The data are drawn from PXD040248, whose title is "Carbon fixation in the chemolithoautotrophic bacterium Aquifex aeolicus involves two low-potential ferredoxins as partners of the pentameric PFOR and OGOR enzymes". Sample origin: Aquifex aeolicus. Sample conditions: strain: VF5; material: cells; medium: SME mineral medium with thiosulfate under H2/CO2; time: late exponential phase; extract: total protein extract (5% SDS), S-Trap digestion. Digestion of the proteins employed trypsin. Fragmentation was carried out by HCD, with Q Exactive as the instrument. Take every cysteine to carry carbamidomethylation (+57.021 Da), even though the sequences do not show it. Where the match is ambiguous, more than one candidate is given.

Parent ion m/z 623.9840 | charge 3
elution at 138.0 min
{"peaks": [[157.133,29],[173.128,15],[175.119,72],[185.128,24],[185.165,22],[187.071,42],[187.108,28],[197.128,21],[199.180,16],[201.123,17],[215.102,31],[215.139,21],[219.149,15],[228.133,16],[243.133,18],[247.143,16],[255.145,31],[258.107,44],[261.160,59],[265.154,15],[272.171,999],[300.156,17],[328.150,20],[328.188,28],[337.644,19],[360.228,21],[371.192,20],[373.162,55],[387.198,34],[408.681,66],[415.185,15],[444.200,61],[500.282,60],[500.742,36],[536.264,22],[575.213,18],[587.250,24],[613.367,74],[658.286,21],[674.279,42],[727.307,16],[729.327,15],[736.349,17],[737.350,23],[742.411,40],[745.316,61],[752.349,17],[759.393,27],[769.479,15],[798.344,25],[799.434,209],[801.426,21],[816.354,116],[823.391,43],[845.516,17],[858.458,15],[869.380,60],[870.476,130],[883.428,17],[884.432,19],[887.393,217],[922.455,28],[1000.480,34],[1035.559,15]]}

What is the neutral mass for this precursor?
It comes to 1868.930 Da, via (m/z − 1.00728) × 3.

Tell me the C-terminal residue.
R = arginine.

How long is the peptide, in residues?
The peptide has 18 residues.

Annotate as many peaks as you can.
175.12 = y1 | 272.17 = y2 | 387.20 = y3 | 500.28 = y4 | 613.37 = y5 | 742.41 = y6 | 799.43 = y7 | 870.48 = y8 | 415.19 = b4 | 575.21 = b5 | 674.28 = b6 | 745.32 = b7 | 816.35 = b8 | 887.39 = b9 | 1000.48 = b10 | 255.15 = y2-NH3 | 727.31 = b7-H2O | 798.34 = b8-H2O | 869.38 = b9-H2O | 157.13 = internal AI-CO | 185.13 = internal AI | 187.07 = internal GE | 215.14 = internal EI-CO | 243.13 = internal EI | 258.11 = internal AGE | 300.16 = internal GEI | 328.15 = internal PET | 371.19 = internal IAGE | 587.25 = internal PETCV | 658.29 = internal PETCVA

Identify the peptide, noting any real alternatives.
SPETCVAAAIAGEIIDPR
Reliability: 98%